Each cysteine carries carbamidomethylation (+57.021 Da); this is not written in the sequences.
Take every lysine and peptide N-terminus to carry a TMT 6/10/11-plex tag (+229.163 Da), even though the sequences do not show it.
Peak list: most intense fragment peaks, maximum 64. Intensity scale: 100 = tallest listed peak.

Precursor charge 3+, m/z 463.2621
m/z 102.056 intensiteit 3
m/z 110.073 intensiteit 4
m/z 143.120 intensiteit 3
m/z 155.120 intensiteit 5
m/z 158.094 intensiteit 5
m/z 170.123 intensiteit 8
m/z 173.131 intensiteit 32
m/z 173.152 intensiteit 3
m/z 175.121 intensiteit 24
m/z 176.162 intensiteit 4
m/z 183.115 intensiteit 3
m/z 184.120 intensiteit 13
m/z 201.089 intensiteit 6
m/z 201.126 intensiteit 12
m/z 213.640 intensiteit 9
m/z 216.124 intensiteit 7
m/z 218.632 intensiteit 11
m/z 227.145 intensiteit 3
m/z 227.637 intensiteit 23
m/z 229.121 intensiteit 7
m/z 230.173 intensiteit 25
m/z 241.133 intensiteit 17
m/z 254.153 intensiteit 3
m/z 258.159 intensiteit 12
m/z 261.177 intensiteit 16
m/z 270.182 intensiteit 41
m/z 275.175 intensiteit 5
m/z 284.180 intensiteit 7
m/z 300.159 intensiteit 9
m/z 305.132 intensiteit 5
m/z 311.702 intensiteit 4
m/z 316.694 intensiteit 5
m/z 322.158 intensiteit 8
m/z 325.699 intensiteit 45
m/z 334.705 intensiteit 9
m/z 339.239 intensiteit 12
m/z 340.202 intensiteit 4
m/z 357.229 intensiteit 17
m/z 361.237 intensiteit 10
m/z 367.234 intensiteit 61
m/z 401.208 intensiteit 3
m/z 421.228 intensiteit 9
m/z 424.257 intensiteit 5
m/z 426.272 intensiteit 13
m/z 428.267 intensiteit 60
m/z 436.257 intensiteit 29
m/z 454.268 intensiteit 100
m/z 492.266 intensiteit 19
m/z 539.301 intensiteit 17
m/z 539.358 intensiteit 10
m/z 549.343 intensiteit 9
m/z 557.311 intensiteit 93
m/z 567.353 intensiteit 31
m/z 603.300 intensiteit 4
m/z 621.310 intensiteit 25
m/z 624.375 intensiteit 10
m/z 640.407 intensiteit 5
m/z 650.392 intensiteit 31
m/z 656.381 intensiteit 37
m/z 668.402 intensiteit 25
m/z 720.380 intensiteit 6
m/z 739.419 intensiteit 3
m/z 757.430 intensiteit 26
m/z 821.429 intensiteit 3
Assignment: HSLTVEAVM[+15.9949]R (99%)
Theoretical neutral mass: 1386.7492 Da | Error: +11.0 ppm | Intensity explained: 83% | Cleavages seen: 9 of 9 | Taxon: Desulfitobacterium hafniense | Precursor neutral mass: 1386.764 Da | Residues whose order the peaks leave open: none
Peak annotations:
m/z 175.121: y1+
m/z 322.158: y2+
m/z 421.228: y3+
m/z 492.266: y4+
m/z 621.310: y5+
m/z 720.380: y6+
m/z 821.429: y7+
m/z 367.234: b1+
m/z 184.120: b1++
m/z 454.268: b2+
m/z 227.637: b2++
m/z 567.353: b3+
m/z 284.180: b3++
m/z 668.402: b4+
m/z 334.705: b4++
m/z 158.094: y1-NH3+
m/z 258.159: y2-CH4SO+
m/z 305.132: y2-NH3+
m/z 357.229: y3-CH4SO+
m/z 428.267: y4-CH4SO+
m/z 557.311: y5-CH4SO+
m/z 603.300: y5-H2O+
m/z 656.381: y6-CH4SO+
m/z 757.430: y7-CH4SO+
m/z 436.257: b2-H2O+
m/z 218.632: b2-H2O++
m/z 549.343: b3-H2O+
m/z 275.175: b3-H2O++
m/z 650.392: b4-H2O+
m/z 325.699: b4-H2O++
m/z 339.239: a1+
m/z 426.272: a2+
m/z 539.358: a3+
m/z 640.407: a4+
m/z 173.131: int(SL-CO)
m/z 183.115: int(SL-H2O)
m/z 201.089: int(EA)
m/z 201.126: int(SL)
m/z 229.121: int(VE)
m/z 300.159: int(VEA)
m/z 401.208: int(TVEA)
m/z 102.056: E immonium
m/z 110.073: H immonium
m/z 230.173: intact tag

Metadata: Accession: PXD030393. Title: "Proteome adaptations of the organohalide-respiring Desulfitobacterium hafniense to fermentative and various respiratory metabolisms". In terms of species, the sample is from Desulfitobacterium hafniense DCB-2. Sample details: strain: DCB-2; material: cells; extract: OFF-Gel peptide fraction; fraction: 09. Enzyme used for proteolysis: trypsin. Acquisition details: instrument Orbitrap Fusion Lumos, fragmentation HCD.